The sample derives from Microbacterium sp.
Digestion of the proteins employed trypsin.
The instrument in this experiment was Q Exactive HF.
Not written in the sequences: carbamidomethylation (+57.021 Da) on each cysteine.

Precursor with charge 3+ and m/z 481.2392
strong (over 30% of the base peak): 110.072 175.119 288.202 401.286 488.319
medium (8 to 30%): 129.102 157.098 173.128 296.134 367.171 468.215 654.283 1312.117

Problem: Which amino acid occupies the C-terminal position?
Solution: It is arginine (R).

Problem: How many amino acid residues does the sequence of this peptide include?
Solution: A total of 14 residues.

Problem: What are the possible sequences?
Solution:
1) TGHATADDGQSILR: confident

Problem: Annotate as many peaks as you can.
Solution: H immonium (110.072) | y(1) (175.119) | y(2) (288.202) | b(3) (296.134) | b(4) (367.171) | y(3) (401.286) | b(5) (468.215) | y(4) (488.319) | b(7) (654.283)